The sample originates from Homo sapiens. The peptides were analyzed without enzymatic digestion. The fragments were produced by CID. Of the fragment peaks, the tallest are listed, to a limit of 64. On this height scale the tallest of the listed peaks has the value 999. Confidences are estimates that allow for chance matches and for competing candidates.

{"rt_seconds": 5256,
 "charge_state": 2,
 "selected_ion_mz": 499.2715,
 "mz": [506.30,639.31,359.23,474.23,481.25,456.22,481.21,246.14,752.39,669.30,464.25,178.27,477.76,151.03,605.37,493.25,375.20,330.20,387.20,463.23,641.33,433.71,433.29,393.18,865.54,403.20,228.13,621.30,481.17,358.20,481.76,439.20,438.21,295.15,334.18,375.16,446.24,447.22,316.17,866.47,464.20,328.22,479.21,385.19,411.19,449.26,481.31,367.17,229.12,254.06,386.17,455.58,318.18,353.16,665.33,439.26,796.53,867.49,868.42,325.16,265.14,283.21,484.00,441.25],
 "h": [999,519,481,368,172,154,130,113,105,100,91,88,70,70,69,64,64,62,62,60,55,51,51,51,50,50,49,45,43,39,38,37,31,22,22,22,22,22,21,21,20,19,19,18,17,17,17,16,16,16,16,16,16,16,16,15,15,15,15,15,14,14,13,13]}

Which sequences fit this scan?
ASSFVFLNL 98%

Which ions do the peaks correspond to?
- y(2), 246.14
- y(3), 359.23
- y(4), 506.30
- y(5), 605.37
- b(4), 393.18
- b(6), 639.31
- b(7), 752.39
- y(2)-H2O, 228.13
- y(2)-NH3, 229.12
- b(4)-H2O, 375.16
- b(5)-H2O, 474.23
- b(6)-H2O, 621.30
- int. SFV-H2O, 316.17
- int. SFV, 334.18
- int. FLN, 375.20
- int. SFVF, 481.25